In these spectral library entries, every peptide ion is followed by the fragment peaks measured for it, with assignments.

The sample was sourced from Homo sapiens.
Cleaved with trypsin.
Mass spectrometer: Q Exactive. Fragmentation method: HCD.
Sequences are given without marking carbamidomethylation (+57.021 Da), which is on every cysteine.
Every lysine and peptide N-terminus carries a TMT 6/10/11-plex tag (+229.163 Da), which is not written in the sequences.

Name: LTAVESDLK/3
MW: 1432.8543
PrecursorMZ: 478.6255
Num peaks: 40
100.367 3
102.055 21 immonium E
110.071 3
110.471 3
134.736 3
136.076 13
201.123 5
203.066 3 int SD
230.169 49 tag ion
237.167 19
254.991 3
313.506 3
343.254 6 b1
375.276 4
376.276 100 y1
402.216 16
444.303 21 b2
461.259 4
473.327 97
487.337 11
489.359 27 y2
515.338 61 b3
533.257 7
574.338 4
576.300 3
586.415 5 a4
604.389 7 y3
614.408 24 b4
648.286 100
650.279 5
682.979 3
691.418 12 y4
726.200 4
743.448 4 b5
761.363 6
820.408 4
830.388 24
848.392 15
945.517 5 b7
1394.500 3
Match probability: 0.99